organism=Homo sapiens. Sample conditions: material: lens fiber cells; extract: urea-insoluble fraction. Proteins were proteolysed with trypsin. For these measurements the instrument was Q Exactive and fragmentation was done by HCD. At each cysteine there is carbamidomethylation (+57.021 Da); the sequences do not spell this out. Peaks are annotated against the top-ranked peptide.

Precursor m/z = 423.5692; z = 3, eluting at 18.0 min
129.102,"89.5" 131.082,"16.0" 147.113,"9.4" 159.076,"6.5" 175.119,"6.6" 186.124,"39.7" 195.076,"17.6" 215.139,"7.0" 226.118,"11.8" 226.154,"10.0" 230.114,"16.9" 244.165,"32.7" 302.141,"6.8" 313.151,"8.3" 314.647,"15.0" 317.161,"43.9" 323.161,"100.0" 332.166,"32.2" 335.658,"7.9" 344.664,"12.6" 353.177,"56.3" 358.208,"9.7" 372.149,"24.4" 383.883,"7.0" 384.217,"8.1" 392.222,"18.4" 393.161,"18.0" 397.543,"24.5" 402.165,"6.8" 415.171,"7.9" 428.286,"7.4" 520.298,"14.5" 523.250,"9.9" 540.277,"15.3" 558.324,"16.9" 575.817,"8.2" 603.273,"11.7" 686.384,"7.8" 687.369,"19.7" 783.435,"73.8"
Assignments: y_1-H2O at 129.102, y_1 at 147.113, y_2-H2O at 226.154, b_2 at 230.114, y_2 at 244.165, int PQS at 313.151, y_3 at 358.208, y_7(2+) at 392.222, y_10(2+) at 520.298, int PQSLN at 540.277, y_5 at 558.324, y_11-NH3(2+) at 575.817, y_6 at 686.384, y_7 at 783.435
Assignment: TQAGKPQSLNPK 0.99
Modifications: none
Molecular formula: C54H93N17O18
Monoisotopic mass: 1267.6884 Da
Error: -2.1 ppm
Bond coverage: 7 of 11
Precursor neutral mass: 1267.686 Da
Peptide ends: one end was not made by the enzyme
Order taken from the database: T1-Q2, A3-K5, S8-L9